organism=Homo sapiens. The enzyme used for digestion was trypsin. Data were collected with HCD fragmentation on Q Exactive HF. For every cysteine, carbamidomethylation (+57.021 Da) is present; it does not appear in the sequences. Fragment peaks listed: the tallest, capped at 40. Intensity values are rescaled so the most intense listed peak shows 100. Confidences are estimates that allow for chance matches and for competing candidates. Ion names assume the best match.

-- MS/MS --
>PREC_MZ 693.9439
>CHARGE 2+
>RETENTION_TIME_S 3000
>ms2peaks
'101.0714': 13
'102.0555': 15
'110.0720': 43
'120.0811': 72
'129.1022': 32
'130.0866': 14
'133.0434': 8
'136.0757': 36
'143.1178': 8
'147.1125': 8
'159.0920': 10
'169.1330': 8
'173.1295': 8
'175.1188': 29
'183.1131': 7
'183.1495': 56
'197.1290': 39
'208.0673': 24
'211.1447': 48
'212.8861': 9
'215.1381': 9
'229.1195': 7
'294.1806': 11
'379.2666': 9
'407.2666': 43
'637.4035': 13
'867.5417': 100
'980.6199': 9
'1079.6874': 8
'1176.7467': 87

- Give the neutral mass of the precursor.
  (m/z − 1.00728) × 2 = 1385.873 Da.

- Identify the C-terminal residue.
  It is arginine (R).

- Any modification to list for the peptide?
  Negative.

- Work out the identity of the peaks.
  imm Q 101.0714
internal PV-CO 169.1330
y1 175.1188
a2 183.1495
internal PV 197.1290
b2 211.1447
internal PPV 294.1806
b4 407.2666
y12^2 637.4035
y8 867.5417
y9 980.6199
y10 1079.6874
y11 1176.7467

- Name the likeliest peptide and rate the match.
  LPPVIPAQIVIAR (confidence 0.99)

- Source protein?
  Radial spoke head protein 4 homolog A (RSPH4A, Q5TD94), residues 444 to 456.

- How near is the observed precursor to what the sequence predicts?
  theoretical_mz=693.9452; error=-1.9 ppm.